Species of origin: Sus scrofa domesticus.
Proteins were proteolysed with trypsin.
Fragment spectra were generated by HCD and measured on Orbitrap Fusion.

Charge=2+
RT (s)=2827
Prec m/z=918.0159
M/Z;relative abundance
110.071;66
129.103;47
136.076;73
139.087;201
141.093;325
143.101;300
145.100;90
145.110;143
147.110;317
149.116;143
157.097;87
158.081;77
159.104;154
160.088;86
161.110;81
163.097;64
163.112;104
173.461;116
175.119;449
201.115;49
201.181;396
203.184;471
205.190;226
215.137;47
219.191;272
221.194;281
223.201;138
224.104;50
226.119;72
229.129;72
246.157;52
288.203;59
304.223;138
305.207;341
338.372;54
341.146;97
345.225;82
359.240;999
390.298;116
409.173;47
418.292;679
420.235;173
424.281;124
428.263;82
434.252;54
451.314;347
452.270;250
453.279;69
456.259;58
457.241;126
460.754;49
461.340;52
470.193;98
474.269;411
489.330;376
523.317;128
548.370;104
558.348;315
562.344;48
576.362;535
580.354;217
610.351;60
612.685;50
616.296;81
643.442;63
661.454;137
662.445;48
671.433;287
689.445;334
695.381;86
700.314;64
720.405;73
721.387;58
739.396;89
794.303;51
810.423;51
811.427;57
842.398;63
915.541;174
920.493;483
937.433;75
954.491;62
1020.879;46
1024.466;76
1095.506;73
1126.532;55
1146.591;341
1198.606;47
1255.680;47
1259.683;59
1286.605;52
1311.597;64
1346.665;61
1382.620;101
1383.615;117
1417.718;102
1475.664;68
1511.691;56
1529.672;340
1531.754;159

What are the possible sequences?
1) [+304.2054]-LASLPEPQDEK[+304.2054] | 99%

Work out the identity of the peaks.
341.146 PQD internal; 390.298 a1; 418.292 b1; 451.314 y1; 460.754 y5 2+; 461.340 a2; 489.330 b2; 548.370 a3; 558.348 b3-H2O; 562.344 y2-H2O; 576.362 b3; 580.354 y2; 661.454 a4; 671.433 b4-H2O; 689.445 b4; 695.381 y3; 915.541 b6; 920.493 y5; 1146.591 y7; 1255.680 b9; 1259.683 y8; 1417.718 y10

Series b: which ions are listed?
b1, b2, b3, b4, b6 and b9.

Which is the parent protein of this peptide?
Dystrophin (DMD, Q5GN48), residues 1896 to 1906 (not unique: other genes encoding it, 8).

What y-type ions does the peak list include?
y1, y2, y3, y5, y7, y8 and y10.

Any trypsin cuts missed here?
Zero.